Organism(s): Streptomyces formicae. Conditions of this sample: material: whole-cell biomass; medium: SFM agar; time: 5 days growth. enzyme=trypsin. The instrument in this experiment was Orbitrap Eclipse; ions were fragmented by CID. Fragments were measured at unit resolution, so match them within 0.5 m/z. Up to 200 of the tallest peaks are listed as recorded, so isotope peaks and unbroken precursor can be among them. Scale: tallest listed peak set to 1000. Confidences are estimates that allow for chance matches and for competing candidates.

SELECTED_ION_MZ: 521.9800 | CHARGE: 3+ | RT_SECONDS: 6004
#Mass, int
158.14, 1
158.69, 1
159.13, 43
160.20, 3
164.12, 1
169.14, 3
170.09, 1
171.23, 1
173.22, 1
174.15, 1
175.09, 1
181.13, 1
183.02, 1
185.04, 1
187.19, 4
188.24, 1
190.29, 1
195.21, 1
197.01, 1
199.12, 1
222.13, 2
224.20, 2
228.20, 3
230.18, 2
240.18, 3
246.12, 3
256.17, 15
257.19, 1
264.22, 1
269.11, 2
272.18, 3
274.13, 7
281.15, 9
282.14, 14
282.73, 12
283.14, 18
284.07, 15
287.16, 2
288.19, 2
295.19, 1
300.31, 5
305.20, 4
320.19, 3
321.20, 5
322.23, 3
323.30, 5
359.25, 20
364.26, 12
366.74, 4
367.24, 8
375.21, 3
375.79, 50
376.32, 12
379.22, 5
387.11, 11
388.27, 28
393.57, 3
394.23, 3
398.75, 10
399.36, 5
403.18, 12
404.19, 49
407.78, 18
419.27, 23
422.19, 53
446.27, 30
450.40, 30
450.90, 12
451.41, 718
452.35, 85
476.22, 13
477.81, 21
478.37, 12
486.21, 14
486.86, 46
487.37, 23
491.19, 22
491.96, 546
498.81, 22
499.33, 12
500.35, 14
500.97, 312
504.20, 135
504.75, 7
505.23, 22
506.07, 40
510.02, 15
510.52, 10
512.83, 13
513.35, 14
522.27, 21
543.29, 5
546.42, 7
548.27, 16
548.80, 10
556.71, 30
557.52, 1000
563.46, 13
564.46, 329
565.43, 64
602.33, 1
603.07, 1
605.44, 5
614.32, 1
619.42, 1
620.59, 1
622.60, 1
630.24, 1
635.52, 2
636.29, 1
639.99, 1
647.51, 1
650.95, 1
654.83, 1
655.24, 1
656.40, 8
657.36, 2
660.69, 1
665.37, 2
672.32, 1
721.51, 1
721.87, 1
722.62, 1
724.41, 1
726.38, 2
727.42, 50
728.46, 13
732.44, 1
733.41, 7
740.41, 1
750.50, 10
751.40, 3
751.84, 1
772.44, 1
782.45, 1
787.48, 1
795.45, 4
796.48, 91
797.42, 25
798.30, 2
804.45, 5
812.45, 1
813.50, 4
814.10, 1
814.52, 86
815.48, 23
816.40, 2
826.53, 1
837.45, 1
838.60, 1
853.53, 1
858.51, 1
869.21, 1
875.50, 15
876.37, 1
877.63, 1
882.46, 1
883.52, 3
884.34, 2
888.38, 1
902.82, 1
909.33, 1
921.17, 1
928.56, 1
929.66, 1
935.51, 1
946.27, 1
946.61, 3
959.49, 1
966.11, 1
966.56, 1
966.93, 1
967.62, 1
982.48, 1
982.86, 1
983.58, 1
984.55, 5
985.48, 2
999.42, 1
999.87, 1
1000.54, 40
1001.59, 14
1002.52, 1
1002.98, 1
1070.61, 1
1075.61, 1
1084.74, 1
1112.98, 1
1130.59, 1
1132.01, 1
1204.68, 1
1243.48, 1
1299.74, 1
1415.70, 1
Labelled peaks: y1 +K(+304.21) (451.41) | y2 +L (564.46) | y3^2 +W (375.79) | y4^2 +S (419.27) | b4 (727.42) | b5 +S (814.52) | b6 +W (1000.54) | b6^2 (500.97) | b7^2 +L (557.52) | b5-H2O (796.48) | b6-H2O^2 (491.96) | Imm-W (159.13) | y1 M+1 (452.35) | y2 M+1 (565.43) | b4 M+1 (728.46) | b5-H2O M+1 (797.42) | b5 M+1 (815.48) | b6 M+1 (1001.59)
Peptide: (+304.21)-GFFASWLK(+304.21) (probable, 90%)
Share of listed intensity explained: 75% | Bond coverage: 4 of 7 | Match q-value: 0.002 | Source protein: ABC-type dipeptide transport system, periplasmic component (KY5_2634, A0A291Q7R3) | Residues: 160-167 | Species: Streptomyces formicae